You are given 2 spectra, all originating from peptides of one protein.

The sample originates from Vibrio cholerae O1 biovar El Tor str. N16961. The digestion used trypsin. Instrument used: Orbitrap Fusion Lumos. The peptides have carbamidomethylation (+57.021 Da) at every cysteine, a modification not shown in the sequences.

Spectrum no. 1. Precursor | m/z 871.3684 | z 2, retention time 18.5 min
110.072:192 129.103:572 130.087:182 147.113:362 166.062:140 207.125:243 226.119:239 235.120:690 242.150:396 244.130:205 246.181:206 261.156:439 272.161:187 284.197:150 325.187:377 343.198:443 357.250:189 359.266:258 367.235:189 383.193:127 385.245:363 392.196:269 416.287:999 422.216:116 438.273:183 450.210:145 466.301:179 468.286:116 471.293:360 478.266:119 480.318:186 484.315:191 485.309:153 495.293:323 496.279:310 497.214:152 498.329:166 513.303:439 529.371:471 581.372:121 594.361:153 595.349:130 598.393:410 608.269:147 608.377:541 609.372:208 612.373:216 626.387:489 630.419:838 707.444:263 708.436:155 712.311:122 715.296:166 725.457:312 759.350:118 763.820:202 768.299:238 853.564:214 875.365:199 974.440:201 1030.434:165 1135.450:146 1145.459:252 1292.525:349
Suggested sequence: GGTPHFDYVCSEMNK
Est. probability: 0.99
Fragment ions:
| m/z | ion |
|---|---|
| 110.072 | Imm-H |
| 129.103 | y1-H2O+ |
| 130.087 | y1-NH3+ |
| 147.113 | y1+ |
| 244.130 | y2-NH3+ |
| 261.156 | y2+ |
| 392.196 | y3+ |
| 422.216 | a5+ |
| 450.210 | b5+ |
| 497.214 | int. PHFD |
| 608.269 | y5+ |
| 712.311 | b7+ |
| 715.296 | y11++ |
| 759.350 | int. PHFDYV |
| 763.820 | y12++ |
| 768.299 | y6+ |
| 875.365 | b8+ |
| 974.440 | b9+ |
| 1030.434 | y8+ |
| 1145.459 | y9+ |
| 1292.525 | y10+ |

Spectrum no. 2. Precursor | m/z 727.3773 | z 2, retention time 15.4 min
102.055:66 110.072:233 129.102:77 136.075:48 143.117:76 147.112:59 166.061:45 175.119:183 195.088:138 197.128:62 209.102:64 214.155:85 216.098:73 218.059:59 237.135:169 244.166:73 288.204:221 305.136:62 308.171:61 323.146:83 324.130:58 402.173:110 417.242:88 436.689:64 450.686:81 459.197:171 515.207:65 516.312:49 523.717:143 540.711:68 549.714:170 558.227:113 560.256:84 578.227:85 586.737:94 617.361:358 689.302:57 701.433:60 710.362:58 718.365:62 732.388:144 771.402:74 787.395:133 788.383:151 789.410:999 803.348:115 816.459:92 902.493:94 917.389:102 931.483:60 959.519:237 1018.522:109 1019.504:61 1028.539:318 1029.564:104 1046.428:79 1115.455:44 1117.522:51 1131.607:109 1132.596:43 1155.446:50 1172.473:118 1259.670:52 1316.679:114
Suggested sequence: HGQISDDNITVVR
Est. probability: 0.90
Fragment ions:
| m/z | ion |
|---|---|
| 110.072 | Imm-H |
| 175.119 | y1+ |
| 195.088 | b2+ |
| 305.136 | b3-H2O+ |
| 323.146 | b3+ |
| 701.433 | y6+ |
| 718.365 | precursor-H2O++ |
| 816.459 | y7+ |
| 931.483 | y8+ |
| 1018.522 | y9+ |
| 1131.607 | y10+ |
| 1259.670 | y11+ |
| 1316.679 | y12+ |

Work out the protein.
6,7-dimethyl-8-ribityllumazine synthase (ribH, Q9KPU4).

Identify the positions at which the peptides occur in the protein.
HGQISDDNITVVR (41-53), GGTPHFDYVCSEMNK (85-99).

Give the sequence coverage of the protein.
Coverage by residue: 28 of 156 (18%).